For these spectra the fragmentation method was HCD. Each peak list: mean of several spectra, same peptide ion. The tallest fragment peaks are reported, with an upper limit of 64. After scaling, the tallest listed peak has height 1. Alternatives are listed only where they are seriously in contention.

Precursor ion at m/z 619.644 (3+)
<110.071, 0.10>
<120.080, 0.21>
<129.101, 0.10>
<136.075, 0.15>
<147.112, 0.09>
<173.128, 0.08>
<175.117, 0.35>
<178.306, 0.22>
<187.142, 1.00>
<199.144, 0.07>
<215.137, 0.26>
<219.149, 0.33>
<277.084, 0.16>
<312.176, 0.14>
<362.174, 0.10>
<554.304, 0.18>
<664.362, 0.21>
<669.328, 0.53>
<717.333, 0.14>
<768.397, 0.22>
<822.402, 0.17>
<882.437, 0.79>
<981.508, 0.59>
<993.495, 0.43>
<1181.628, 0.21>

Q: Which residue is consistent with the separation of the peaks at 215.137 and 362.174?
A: The spacing of 147.037 matches methionine (M) with oxidation, whose residue mass is 147.035.

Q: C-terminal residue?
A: Arginine, R.

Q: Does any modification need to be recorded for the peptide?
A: Yes. To report: oxidation on M3.

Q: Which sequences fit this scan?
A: TIM(+15.99)EGQSIVNVDEIHR (0.99)

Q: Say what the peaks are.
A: Imm-H (110.071), y1 (175.117), a2 (187.142), b2 (215.137), internal-M(+15.99)E (277.084), y2 (312.176), b3 (362.174), y4 (554.304), y5 (669.328), y6 (768.397), y7 (882.437), y8 (981.508), y10 (1181.628)